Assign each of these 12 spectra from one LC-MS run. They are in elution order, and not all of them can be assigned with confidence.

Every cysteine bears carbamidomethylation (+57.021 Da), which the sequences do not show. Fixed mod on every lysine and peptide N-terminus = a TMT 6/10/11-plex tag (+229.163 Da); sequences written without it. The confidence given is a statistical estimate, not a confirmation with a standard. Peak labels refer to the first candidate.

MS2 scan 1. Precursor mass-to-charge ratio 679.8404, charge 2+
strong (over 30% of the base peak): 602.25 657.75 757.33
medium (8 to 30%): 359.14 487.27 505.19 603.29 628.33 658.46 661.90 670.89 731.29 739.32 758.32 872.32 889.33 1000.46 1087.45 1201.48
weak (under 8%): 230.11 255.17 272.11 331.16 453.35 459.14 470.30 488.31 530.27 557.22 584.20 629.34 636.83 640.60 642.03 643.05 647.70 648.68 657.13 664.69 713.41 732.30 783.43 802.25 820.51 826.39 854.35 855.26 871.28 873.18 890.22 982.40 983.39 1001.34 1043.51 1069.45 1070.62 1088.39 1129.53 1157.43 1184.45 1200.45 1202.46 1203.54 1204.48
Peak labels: y2-NH3 (255.17), y2 (272.11), a1 (331.16), b1 (359.14), a2 (459.14), b2 (487.27), b2 iso1 (488.31), y5 (557.22), b3-H2O (584.20), b3 (602.25), b3 iso1 (603.29), y6 (628.33), y6 iso1 (629.34), prec-H2O 2+ (670.89), b4-H2O (713.41), b4 (731.29), b4 iso1 (732.30), y7-H2O (739.32), y7 (757.33), y7 iso1 (758.32), b5 (802.25), y8-H2O (854.35), b6-H2O (871.28), y8 (872.32), y8 iso1 (873.18), b6 (889.33), b6 iso1 (890.22), y9-H2O (982.40), y9-NH3 (983.39), y9 (1000.46), y9 iso1 (1001.34), b8-H2O (1069.45), b8-H2O iso1 (1070.62), b8 (1087.45), b8 iso1 (1088.39), b9 (1184.45)
Possible peptides: {"EQN(deam)EASPTPR": "very high"}
Chemical formula: C53[13C]4H92N15[15N]O22 | Matched intensity: 73% | Cleavages seen: 8 of 9

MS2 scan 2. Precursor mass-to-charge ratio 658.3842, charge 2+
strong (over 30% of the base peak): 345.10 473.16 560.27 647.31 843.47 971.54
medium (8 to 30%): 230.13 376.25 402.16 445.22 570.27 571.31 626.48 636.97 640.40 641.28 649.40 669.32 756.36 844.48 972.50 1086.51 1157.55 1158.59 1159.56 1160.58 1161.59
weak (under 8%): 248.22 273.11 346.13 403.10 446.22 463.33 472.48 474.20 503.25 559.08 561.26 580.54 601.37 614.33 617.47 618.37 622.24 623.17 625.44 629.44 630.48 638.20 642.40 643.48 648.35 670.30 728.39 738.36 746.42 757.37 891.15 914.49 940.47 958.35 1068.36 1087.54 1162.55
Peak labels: b1 (345.10), y1 (376.25), b2 (402.16), b2 iso1 (403.10), a3 (445.22), y2 (463.33), b3 (473.16), b3 iso1 (474.20), y3 (560.27), y3 iso1 (561.26), b4 (570.27), y4 (647.31), y4 iso1 (648.35), prec-H2O 2+ (649.40), b5 (669.32), b5 iso1 (670.30), b6-H2O (738.36), y5 (746.42), b6 (756.36), b6 iso1 (757.37), y6 (843.47), y6 iso1 (844.48), y7 (914.49), b8 (940.47), y8 (971.54), y8 iso1 (972.50)
Possible peptides: {"N(deam)GAPVSPSK": "very high"}
Chemical formula: C52[13C]8H100N12[15N]2O18 | Matched intensity: 68% | Cleavages seen: 8 of 8

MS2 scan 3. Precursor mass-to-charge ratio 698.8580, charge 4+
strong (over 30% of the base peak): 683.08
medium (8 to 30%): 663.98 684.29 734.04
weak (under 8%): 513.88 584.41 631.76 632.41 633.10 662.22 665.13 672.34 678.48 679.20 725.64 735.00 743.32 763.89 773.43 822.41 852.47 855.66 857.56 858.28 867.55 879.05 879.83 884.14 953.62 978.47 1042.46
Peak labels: y13 2+ (663.98), a6 (672.34), b14 2+ (734.04)
Possible peptides: {"GSTGPAGIRGPNGDAGRPGEPGLM(diox)GPR": "very low"}

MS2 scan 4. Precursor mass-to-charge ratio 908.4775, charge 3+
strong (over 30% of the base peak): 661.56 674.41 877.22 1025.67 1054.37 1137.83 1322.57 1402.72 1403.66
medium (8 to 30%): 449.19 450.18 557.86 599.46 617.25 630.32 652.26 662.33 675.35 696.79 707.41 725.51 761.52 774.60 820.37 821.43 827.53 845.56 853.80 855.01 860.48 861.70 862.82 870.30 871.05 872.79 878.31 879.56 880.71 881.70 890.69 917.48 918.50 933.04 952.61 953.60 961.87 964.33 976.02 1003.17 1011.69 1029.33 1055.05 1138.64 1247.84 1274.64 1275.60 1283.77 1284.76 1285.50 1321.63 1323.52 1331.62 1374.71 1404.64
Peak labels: b2 (450.18), y4 (617.25), y12 2+ (661.56), y5 (674.41), y5 iso1 (675.35), y13 2+ (696.79), b5 (707.41), y14 2+ (725.51), b6 (820.37), b6 iso1 (821.43), y7 (860.48), b7 (877.22), b7 iso1 (878.31), y8 (917.48), y20 2+ (952.61), b20 2+ (976.02), b21 2+ (1025.67), y9 or b22 2+ (1054.37), y24 2+ (1137.83), b12 (1274.64), b12 iso1 (1275.60), y12 (1321.63), b13 (1331.62), b14 (1402.72)
Possible peptides: {"GYP(ox)GSIGPTGAAGAP(ox)GPHGSVGP(ox)AGK": "low"}

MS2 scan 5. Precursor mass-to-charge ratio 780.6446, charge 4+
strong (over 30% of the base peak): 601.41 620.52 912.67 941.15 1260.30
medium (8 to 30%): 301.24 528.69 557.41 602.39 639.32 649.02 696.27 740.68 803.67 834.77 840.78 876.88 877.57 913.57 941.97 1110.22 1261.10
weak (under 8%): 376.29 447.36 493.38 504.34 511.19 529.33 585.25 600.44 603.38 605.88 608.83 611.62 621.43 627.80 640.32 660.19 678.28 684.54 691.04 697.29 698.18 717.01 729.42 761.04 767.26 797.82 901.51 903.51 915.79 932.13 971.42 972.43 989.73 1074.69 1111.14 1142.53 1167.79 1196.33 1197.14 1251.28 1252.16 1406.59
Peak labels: y4 2+ (301.24), y1 (376.29), y2 (447.36), b8 2+ (493.38), y3 (504.34), b9 2+ (528.69), b10 2+ (557.41), y4 (601.41), y4 iso1 (602.39), b11 2+ (605.88), y11 2+ (620.52), y12 2+ (649.02), y13 2+ (684.54), b13 2+ (691.04), y5 (729.42), b16 2+ (803.67), b17 2+ (876.88), y7 (901.51), b18 2+ (912.67), b19 2+ (941.15), y8 (972.43), b20 2+ (989.73), b22 2+ (1074.69), b23 2+ (1110.22), y10 (1142.53), b24 2+ (1167.79), b25 2+ (1196.33), b26 2+ (1260.30)
Possible peptides: {"GAP(ox)GDRGEAGPP(ox)GPAGFAGPP(ox)GADGQPGAK": "moderate"}

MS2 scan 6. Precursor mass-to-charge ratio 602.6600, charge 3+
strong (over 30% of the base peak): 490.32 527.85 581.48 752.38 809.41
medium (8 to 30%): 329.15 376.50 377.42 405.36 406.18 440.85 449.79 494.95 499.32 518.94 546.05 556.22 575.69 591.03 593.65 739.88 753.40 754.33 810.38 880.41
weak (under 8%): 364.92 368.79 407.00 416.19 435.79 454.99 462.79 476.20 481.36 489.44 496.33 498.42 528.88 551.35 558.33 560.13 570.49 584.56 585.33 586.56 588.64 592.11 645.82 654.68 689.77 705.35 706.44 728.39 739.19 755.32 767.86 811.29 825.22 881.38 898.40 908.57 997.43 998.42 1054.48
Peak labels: y3 (329.15), y9 2+ (405.36), b2 (416.19), b8 2+ (449.79), b9-H2O 2+ (490.32), y11 2+ (498.42), y5 or b9 2+ (499.32), b10-H2O 2+ (518.94), b10 2+ (527.85), y6 (556.22), b14 2+ (689.77), b15 2+ (739.88), y8 (752.38), y8 iso1 (753.40), b16 2+ (767.86), y9 (809.41), y9 iso1 (810.38), b8-H2O (880.41), b8-H2O iso1 (881.38), b8 (898.40), y10 (908.57), b9 (997.43), b9 iso1 (998.42), b10 (1054.48)
Possible peptides: {"GEP(ox)GPAGSVGPVGAVGPR": "moderate"}

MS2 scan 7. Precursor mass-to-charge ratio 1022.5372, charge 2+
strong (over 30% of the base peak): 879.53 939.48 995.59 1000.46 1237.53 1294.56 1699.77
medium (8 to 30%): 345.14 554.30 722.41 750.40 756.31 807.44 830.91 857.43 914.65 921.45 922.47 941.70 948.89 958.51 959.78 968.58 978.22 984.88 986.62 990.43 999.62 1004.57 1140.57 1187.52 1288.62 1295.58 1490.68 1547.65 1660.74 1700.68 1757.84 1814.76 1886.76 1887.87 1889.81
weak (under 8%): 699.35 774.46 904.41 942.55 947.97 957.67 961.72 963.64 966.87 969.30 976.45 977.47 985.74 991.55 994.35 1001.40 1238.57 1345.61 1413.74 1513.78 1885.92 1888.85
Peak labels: y3 (345.14), b4 (554.30), y7 (699.35), a6 (722.41), b6 (750.40), y8 (756.31), y17 2+ (774.46), b7 (807.44), y18 2+ (830.91), y9 (857.43), y19 2+ (879.53), b8 (904.41), b9-H2O (999.62), y12 (1140.57), b11 (1187.52), y13 (1237.53), y13 iso1 (1238.57), b12 (1288.62), y14 (1294.56), y14 iso1 (1295.58), b13 (1345.61), y16 (1490.68), b15 (1513.78), y17 (1547.65), y18 (1660.74), b17 (1699.77), b17 iso1 (1700.68), y19 (1757.84)
Possible peptides: {"GPP(ox)GPVGPP(ox)GLTGPAGEP(ox)GR": "moderate"}

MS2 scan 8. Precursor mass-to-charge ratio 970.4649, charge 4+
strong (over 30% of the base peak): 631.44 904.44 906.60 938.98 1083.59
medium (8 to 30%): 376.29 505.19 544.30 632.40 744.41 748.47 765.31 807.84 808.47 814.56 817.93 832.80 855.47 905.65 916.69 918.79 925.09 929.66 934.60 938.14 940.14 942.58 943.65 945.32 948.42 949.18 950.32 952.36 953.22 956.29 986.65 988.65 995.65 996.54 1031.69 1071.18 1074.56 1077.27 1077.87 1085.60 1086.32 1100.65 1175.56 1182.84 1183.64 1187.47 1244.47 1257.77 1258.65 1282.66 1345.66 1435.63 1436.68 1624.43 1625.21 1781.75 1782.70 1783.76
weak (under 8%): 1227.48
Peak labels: y1 (376.29), b3 (544.30), y4 (631.44), y4 iso1 (632.40), y5 (744.41), y17 2+ or y7 (945.32), b16-H2O 2+ (986.65), y18 2+ (988.65), b16 2+ (995.65), y9-H2O (1085.60), b18 2+ (1100.65), b8 (1187.47), b9-NH3 (1227.48), b9 (1244.47), b21 2+ (1257.77), b29 2+ (1624.43)
Possible peptides: {"ADQPPCCEGPTATCQSPISQVSSSASSNIPSAK via the M+1 peak": "high"}
Chemical formula: C153[13C]8H263N43[15N]2O59S3 | Matched intensity: 29% | Cleavages seen: 10 of 32

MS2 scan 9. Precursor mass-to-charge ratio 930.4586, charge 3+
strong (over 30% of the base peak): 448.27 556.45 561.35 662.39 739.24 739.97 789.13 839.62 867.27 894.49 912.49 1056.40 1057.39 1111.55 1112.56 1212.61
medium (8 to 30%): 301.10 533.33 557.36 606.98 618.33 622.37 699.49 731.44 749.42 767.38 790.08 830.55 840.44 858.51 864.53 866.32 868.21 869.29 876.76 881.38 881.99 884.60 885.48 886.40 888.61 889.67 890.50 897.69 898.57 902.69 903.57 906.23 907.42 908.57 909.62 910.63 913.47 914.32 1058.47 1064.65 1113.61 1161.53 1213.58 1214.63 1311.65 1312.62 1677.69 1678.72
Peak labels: a3 (533.33), y10 2+ (556.45), b3 (561.35), y11 2+ (606.98), b11 2+ (739.24), b12 2+ (789.13), b13-H2O 2+ (830.55), b13 2+ (839.62), y16 2+ (867.27), b6-H2O (907.42), b7 (1056.40), b7 iso1 (1057.39), b17 2+ (1064.65), y10 (1111.55), y10 iso1 (1112.56), y11 (1212.61), y11 iso1 (1213.58), y12 (1311.65), y12 iso1 (1312.62), b13 (1677.69), b13 iso1 (1678.72)
Possible peptides: {"SDEFGCMPPQVVTPPQQSIQASR via the M+1 peak": "high"}
Chemical formula: C116[13C]4H191N32[15N]O39S2 | Matched intensity: 50% | Cleavages seen: 6 of 22

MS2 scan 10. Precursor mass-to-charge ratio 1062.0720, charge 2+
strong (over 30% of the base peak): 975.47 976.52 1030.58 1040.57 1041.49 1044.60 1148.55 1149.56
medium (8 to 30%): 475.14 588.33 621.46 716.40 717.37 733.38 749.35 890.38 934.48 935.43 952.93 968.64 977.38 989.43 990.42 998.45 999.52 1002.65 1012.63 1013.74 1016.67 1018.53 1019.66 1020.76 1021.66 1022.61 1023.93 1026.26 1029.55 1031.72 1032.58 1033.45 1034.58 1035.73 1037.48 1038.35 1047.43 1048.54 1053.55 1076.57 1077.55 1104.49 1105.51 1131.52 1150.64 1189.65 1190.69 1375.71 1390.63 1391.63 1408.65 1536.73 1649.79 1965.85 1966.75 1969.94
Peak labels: b3 (475.14), b4 (588.33), y4 (621.46), b5 (716.40), y5 (749.35), b6 (934.48), y7 (975.47), b7-H2O (1029.55), b7-NH3 (1030.58), b7-NH3 iso1 (1031.72), b7 (1047.43), b7 iso1 (1048.54), y8 (1076.57), b8-NH3 (1131.52), b8 (1148.55), y9 (1189.65), y9 iso1 (1190.69)
Possible peptides: {"SSALQW(diox)LTPEQTSGK": "high"}
Chemical formula: C87[13C]8H153N21[15N]2O31 | Matched intensity: 38% | Cleavages seen: 8 of 14

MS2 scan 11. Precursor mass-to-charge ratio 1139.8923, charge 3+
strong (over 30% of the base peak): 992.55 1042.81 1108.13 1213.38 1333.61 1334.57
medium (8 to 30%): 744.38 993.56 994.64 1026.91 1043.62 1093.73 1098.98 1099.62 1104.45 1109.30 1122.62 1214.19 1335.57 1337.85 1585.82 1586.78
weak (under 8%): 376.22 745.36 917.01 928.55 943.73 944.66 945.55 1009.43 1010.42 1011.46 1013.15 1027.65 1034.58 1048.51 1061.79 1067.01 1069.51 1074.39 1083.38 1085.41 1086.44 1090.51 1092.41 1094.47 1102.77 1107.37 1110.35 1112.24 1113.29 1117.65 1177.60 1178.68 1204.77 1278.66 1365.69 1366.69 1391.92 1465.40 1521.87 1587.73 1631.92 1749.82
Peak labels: no ion series assigned
Possible peptides: unassigned

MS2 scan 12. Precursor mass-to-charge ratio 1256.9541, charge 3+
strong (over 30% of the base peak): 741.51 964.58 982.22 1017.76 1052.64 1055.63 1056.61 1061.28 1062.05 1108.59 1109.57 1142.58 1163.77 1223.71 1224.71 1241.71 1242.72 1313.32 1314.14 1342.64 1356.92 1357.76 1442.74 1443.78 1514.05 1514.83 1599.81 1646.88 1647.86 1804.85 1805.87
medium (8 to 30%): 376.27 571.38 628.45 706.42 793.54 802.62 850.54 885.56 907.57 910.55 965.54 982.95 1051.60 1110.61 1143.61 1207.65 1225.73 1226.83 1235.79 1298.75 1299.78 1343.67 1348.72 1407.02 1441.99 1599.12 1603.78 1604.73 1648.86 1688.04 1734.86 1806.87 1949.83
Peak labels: y1 (376.27), b5 (571.38), b6 or y12 2+ (628.45), y5 (706.42), b7 (741.51), y6 (793.54), y16 2+ (802.62), y7 (850.54), b9 (885.56), y8 (907.57), y9 (964.58), y9 iso1 (965.54), y20 2+ (982.22), y21 2+ (1017.76), y10 (1051.60), b11 (1055.63), b11 iso1 (1056.61), y22 2+ (1061.28), y11 (1108.59), y11 iso1 (1109.57), b12 (1142.58), b12 iso1 (1143.61), b13-H2O (1223.71), b13-H2O iso1 (1224.71), b13 (1241.71), b13 iso1 (1242.72), b14 (1298.75), b14 iso1 (1299.78), y28 2+ (1313.32), y13 (1342.64), y13 iso1 (1343.67), y29 2+ (1356.92), y31 2+ (1441.99), b16 (1442.74), b16 iso1 (1443.78), y33 2+ (1514.05), y35 2+ (1599.12), y16 (1603.78), y16 iso1 (1604.73), b18 or b38 2+ (1646.88), b20 (1804.85)
Possible peptides: {"GGGGLGLGSGLSVGGSGFSAGSSQGGM(ox)SFGSGGGSGSSVK via the M+2 peak": "high"}
Chemical formula: C150[13C]8H254N44[15N]2O58S | Matched intensity: 66% | Cleavages seen: 21 of 39

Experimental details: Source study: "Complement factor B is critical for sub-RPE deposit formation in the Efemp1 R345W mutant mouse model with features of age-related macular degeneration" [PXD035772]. Biological source: Mus musculus. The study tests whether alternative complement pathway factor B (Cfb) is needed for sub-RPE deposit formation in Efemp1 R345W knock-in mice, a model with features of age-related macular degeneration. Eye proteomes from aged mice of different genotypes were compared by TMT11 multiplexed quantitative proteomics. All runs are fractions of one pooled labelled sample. Proteins were cut into peptides with trypsin. Data were collected with CID fragmentation on Orbitrap Fusion Lumos. The fragment scans are low resolution (about ±0.5 m/z).